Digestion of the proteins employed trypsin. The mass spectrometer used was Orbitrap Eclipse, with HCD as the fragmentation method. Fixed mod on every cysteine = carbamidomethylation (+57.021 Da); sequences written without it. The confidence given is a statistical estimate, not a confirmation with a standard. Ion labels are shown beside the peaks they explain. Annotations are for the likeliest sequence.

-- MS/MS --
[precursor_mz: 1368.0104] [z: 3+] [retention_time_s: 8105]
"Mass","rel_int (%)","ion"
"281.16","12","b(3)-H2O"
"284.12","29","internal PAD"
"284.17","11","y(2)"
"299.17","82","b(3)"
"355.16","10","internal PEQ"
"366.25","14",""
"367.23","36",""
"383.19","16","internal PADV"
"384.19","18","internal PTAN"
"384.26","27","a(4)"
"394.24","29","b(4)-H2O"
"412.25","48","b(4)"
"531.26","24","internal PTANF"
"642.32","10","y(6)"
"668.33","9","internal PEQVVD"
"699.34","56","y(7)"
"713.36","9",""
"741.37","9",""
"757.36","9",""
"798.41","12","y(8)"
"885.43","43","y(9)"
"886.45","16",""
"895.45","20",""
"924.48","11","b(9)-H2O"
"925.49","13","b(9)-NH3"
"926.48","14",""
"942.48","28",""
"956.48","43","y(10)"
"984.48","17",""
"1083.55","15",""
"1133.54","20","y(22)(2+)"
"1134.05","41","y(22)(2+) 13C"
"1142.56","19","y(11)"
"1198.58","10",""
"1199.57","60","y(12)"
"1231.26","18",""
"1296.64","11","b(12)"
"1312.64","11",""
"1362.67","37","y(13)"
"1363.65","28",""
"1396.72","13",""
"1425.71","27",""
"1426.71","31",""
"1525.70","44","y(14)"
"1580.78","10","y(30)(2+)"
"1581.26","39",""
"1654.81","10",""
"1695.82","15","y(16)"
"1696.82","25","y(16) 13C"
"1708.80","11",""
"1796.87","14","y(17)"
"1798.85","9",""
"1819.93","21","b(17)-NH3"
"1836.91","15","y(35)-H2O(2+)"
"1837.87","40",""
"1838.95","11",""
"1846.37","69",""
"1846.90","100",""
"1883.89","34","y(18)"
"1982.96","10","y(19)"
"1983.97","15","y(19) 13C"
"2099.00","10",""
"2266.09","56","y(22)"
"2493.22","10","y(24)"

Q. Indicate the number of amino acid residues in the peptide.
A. A total of 39 residues.

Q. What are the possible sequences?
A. QLGIPTANFPEQVVDNLPADVSTGIYYGWASVGSGDVHK - secure, 99%